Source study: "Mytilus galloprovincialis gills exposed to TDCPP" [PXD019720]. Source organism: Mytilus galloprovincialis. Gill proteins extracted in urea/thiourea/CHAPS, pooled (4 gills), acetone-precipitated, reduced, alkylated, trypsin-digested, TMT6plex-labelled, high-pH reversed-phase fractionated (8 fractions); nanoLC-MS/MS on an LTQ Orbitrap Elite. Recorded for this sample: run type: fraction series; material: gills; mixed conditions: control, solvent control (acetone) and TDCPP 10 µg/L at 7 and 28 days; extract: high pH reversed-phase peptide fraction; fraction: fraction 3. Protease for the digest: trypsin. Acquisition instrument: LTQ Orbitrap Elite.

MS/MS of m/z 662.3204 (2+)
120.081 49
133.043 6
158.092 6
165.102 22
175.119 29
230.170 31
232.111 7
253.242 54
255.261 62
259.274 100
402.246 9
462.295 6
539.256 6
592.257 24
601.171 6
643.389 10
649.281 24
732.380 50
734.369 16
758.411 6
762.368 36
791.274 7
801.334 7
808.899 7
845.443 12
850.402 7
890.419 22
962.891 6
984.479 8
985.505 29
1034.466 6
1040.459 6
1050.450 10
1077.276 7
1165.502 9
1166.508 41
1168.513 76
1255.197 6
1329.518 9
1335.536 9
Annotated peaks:
| m/z | ion |
|---|---|
| 175.119 | y1 |
| 732.380 | y6 |
| 592.257 | b3 |
| 649.281 | b4 |
| 762.368 | b5 |
| 890.419 | b6 |
| 1050.450 | b7 |
| 158.092 | y1-NH3 |
| 734.369 | a5 |
| 133.043 | C(cam) immonium |
| 230.170 | cleaved tag |
Likeliest peptide: [+229.1629]-C[+57.0215]SDGLQC[+57.0215]VR [99%]
PTMs: a TMT 6/10/11-plex tag on the N-terminus, carbamidomethylation on C1 and carbamidomethylation on C7
Molecular formula: C49[13C]4H91N16[15N]O18S2
Intensity explained: 30%
Observed mass: 1322.626 Da
Order not shown by the fragments: C1-D3